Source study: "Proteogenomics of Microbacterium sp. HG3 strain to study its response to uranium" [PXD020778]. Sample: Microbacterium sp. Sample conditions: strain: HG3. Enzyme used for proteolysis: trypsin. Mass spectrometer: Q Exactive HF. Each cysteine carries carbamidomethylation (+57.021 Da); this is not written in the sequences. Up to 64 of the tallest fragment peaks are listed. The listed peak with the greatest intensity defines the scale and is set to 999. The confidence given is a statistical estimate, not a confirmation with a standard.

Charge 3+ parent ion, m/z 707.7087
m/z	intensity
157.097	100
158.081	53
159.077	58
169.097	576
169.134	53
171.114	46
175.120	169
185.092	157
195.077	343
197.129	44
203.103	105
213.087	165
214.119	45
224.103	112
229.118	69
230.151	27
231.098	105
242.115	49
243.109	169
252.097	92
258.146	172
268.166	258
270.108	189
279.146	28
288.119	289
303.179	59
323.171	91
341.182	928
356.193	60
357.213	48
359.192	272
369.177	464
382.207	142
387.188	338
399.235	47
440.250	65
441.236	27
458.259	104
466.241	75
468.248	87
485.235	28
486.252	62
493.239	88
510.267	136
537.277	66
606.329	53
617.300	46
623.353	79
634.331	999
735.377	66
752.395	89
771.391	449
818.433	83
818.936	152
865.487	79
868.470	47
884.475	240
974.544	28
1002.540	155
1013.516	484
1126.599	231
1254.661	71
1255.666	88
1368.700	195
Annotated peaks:
175.12	y1
303.18	y2
466.24	y3
537.28	y4
634.33	y5
771.39	y6
884.48	y7
1013.52	y8
1126.60	y9
1254.66	y10
1368.70	y11
818.43	y14 2+
231.10	b2
288.12	b3
387.19	b4
486.25	b5
617.30	y5-NH3
213.09	b2-H2O
270.11	b3-H2O
369.18	b4-H2O
468.25	b5-H2O
203.10	a2
359.19	a4
458.26	a5
157.10	int(GV)
159.08	int(TG)
169.10	int(PA)
169.13	int(VP-CO)
171.11	int(AV)
197.13	int(VP)
214.12	int(VN)
243.11	int(NQ)
258.15	int(TGV)
268.17	int(VPA)
356.19	int(NQI)
357.21	int(TGVV)
382.21	int(PAVN)
485.24	int(NQIE)
510.27	int(PAVNQ)
623.35	int(PAVNQI)
818.94	y14 2+ iso1
1255.67	y10 iso1
Top hit: ETGVVPAVNQIELHPAYQR
Confidence in the match: firm, 99%
Theoretical neutral mass: 2120.1015 Da; Precursor error: +1.3 ppm; Backbone bonds with an ion: 15 of 18; Measured neutral mass: 2120.104 Da; Order taken from the database: E1-T2, P6-V8